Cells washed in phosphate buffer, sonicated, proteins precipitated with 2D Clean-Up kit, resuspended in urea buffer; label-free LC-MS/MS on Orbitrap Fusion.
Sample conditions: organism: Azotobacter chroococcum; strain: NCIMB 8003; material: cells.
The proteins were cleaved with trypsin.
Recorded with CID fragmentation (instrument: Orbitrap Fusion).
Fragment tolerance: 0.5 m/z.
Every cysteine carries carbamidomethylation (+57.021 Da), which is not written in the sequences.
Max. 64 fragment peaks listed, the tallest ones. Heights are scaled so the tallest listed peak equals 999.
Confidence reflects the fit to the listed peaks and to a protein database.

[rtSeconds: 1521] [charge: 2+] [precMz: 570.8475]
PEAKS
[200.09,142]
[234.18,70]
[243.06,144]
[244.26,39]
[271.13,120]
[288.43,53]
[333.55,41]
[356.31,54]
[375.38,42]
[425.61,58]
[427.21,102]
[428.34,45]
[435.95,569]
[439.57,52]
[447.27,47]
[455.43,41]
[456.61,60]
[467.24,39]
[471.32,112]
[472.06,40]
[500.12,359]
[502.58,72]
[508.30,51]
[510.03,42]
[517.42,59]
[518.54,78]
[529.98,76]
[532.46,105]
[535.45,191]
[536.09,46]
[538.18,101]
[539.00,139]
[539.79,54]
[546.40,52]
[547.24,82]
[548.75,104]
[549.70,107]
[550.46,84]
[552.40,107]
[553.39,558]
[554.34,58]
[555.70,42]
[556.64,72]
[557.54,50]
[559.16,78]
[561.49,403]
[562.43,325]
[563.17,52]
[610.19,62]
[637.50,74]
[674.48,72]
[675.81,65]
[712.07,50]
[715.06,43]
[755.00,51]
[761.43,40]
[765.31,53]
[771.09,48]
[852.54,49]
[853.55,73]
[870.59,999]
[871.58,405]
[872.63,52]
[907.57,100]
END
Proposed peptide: AAGAPVKVNVSK
P(correct): 99%
Mods: none
Formula: C50H89N15O15
Calculated mass: 1139.6663 Da
Error: +12.4 ppm
Share of listed intensity explained: 52%
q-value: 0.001
Observed mass: 1139.680 Da
Order not shown by the fragments: P5-V6, N9-V10, S11-K12
Peaks accounted for: 200.09 [b3], 234.18 [y2], 243.06 [a4], 271.13 [b4], 435.95 [y8^2], 447.27 [y4], 467.24 [b6], 471.32 [y9^2], 500.12 [y10^2], 535.45 [y11^2], 546.40 [y5], 561.49 [precursor-H2O^2], 674.48 [y6], 852.54 [y8-H2O], 853.55 [y8-NH3], 870.59 [y8], 871.58 [y8 iso1], 907.57 [b10]